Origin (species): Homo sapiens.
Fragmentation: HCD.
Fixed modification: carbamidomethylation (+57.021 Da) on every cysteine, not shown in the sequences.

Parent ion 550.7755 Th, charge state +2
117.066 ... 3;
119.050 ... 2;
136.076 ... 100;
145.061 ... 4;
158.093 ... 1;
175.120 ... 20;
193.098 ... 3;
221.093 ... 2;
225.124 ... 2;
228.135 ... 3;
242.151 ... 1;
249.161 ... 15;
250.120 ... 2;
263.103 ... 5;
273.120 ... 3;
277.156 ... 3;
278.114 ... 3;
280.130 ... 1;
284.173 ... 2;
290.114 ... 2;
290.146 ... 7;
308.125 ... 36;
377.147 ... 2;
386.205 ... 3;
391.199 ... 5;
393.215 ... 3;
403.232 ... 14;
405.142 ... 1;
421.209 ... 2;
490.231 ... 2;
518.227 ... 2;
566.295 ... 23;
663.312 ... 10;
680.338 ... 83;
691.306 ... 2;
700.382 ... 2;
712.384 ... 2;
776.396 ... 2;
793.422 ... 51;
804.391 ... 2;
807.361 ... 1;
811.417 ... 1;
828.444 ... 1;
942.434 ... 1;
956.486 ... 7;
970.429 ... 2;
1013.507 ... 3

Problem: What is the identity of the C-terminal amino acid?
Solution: Residue: arginine (R).

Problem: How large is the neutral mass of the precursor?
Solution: With 1.00728 as the proton mass, (m/z − 1.00728) × 2 = 1099.536 Da.

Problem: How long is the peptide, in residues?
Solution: 9 residues long.

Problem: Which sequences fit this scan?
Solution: SGYINYLDR
Confidence: 0.99

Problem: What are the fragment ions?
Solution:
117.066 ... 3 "a(2)";
119.050 ... 2 "?";
136.076 ... 100 "Y immonium";
145.061 ... 4 "b(2)";
158.093 ... 1 "y(1)-NH3";
175.120 ... 20 "y(1)";
193.098 ... 3 "int GY-CO";
221.093 ... 2 "int GY";
225.124 ... 2 "?";
228.135 ... 3 "int IN";
242.151 ... 1 "?";
249.161 ... 15 "int YI-CO";
250.120 ... 2 "int NY-CO";
263.103 ... 5 "?";
273.120 ... 3 "y(2)-NH3";
277.156 ... 3 "int YI";
278.114 ... 3 "int NY";
280.130 ... 1 "a(3)";
284.173 ... 2 "?";
290.114 ... 2 "b(3)-H2O";
290.146 ... 7 "y(2)";
308.125 ... 36 "b(3)";
377.147 ... 2 "?";
386.205 ... 3 "y(3)-NH3";
391.199 ... 5 "int YIN";
393.215 ... 3 "a(4)";
403.232 ... 14 "y(3)";
405.142 ... 1 "?";
421.209 ... 2 "b(4)";
490.231 ... 2 "?";
518.227 ... 2 "b(5)-NH3";
566.295 ... 23 "y(4)";
663.312 ... 10 "y(5)-NH3";
680.338 ... 83 "y(5)";
691.306 ... 2 "?";
700.382 ... 2 "?";
712.384 ... 2 "?";
776.396 ... 2 "y(6)-NH3";
793.422 ... 51 "y(6)";
804.391 ... 2 "?";
807.361 ... 1 "?";
811.417 ... 1 "?";
828.444 ... 1 "?";
942.434 ... 1 "?";
956.486 ... 7 "y(7)";
970.429 ... 2 "?";
1013.507 ... 3 "y(8)"

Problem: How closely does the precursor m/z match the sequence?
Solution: The error is +6.0 ppm, given a calculated m/z of 550.7722.

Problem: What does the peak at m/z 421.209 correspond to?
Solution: m/z 421.209 is b(4): the first 4 residues (SGYI), charge 1+.

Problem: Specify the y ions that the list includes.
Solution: y1, y2, y3, y4, y5, y6, y7 and y8.